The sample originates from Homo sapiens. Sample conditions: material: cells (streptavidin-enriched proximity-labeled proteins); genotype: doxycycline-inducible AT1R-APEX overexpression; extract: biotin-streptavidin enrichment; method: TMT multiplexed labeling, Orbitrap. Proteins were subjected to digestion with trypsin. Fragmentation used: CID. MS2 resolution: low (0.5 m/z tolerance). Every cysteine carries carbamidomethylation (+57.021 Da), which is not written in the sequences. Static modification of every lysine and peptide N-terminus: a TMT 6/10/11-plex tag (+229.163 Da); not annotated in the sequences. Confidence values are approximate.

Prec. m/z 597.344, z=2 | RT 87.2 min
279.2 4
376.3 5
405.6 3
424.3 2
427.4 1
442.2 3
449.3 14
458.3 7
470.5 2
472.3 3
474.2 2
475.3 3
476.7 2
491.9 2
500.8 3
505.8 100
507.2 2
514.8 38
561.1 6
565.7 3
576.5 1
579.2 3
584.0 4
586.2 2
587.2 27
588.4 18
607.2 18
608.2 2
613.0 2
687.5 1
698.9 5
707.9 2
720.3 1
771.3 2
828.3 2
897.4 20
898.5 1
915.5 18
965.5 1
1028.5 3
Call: MLLPSGSLF (0.99)
Mods: only the fixed ones
Intensity explained: 28%
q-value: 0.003
Cleavage: one end was not made by the enzyme
Interpreted peaks: y2 279.2, b3 587.2, y6 607.2, y6 13C 608.2, b7-H2O 897.4, b7-H2O 13C 898.5, b7 915.5, b8 1028.5